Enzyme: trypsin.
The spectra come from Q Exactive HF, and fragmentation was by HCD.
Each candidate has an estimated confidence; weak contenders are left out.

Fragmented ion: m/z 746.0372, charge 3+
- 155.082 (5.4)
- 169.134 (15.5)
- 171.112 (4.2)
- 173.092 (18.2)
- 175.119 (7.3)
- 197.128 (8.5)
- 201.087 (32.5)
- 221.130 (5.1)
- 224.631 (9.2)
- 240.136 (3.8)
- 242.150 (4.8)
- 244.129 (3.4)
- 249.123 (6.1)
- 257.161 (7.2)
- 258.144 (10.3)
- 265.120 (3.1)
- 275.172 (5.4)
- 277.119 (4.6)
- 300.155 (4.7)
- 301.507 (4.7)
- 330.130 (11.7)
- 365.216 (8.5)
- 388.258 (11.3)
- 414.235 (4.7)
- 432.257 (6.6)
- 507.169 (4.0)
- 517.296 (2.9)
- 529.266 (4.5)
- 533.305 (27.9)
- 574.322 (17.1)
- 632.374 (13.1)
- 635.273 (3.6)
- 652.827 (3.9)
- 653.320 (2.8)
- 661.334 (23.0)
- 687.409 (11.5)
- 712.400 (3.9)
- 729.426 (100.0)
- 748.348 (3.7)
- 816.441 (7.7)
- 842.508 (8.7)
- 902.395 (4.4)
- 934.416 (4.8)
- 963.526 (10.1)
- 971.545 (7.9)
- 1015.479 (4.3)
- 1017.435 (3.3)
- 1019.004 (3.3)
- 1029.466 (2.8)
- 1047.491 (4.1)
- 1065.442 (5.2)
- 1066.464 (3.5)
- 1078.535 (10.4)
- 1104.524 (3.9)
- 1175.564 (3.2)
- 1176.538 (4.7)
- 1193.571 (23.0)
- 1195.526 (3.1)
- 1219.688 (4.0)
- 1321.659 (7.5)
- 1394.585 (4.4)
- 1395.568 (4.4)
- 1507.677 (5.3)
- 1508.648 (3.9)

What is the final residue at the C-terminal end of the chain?
Arginine [R].

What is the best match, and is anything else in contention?
AEEYGSHDKTFEIPVTGTVR
Probability correct: 0.99

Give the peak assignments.
729.426 is y7; 201.087 is b2; 533.305 is y5; 173.092 is a2; 169.134 is internal PV-CO; 632.374 is y6; 330.130 is b3; 258.144 is internal VTG; 842.508 is y8; 197.128 is internal PV; 365.216 is y7²⁺; 971.545 is y9; 175.119 is y1; 257.161 is y2-NH3; 432.257 is y4; 249.123 is internal TF; 1507.677 is b13; 221.130 is internal TF-CO; 277.119 is internal FE; 1394.585 is b12; 712.400 is y7-NH3; 240.136 is internal VTG-H2O; 244.129 is internal DK; 1017.435 is b9

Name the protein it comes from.
Isocitrate dehydrogenase [NADP] (OGH68_02870, A0ABY6I0M4), residues 415 to 434.